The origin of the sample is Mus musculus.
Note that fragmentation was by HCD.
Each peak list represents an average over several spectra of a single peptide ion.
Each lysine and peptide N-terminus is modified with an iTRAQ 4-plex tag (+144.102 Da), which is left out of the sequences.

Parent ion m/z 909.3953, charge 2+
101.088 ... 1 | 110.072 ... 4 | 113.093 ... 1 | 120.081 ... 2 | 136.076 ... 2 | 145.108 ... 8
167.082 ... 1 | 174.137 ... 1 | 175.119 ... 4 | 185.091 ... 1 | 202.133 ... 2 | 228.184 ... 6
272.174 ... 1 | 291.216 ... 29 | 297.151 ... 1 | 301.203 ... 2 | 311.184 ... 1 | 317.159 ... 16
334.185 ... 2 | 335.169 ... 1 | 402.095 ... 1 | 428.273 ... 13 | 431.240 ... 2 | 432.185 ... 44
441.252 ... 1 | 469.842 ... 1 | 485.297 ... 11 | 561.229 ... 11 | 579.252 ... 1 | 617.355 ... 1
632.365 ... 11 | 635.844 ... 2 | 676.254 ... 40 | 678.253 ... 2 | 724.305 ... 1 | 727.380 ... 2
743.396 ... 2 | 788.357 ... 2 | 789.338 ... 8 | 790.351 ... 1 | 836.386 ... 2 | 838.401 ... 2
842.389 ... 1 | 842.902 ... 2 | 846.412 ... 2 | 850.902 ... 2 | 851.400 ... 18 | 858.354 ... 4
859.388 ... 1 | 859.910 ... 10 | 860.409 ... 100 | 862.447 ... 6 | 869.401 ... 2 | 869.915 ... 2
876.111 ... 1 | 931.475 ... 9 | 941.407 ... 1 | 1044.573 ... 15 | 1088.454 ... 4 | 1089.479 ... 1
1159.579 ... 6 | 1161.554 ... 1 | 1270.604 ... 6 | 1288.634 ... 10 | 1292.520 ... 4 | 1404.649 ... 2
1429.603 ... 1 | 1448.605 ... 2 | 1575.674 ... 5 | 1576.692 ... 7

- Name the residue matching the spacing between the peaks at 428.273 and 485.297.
  The residue matching the gap of 57.024 is glycine (G), residue mass 57.021.

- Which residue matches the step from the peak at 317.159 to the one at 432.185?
  They sit 115.026 apart, and that matches aspartate (D) (residue mass 115.027).

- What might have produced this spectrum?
  1) GDDEDIS(ph)TEFGHK: 0.98

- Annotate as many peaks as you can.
  y1 at 291.22, y2 at 428.27, y3 at 485.30, y4 at 632.37, y6 at 862.45, b1 at 202.13, b2 at 317.16, b3 at 432.19, b4 at 561.23, b5 at 676.25, b6 at 789.34, y5-18 at 743.40, y7-98 at 931.48, y9-98 at 1159.58, y10-98 at 1288.63, b7-98 at 858.35, b9-98 at 1088.45, b12-98 at 1429.60, a1 at 174.14, p-98(2+) at 860.41, immonium H at 110.07, immonium F at 120.08, intact tag at 145.11, b6 iso1 at 790.35

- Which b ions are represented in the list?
  b1, b2, b3, b4, b5 and b6.

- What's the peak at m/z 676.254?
  m/z 676.254 is assigned as b5, that is, the first 5 residues (GDDED), charge 1+.

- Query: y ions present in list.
  y1, y2, y3, y4 and y6.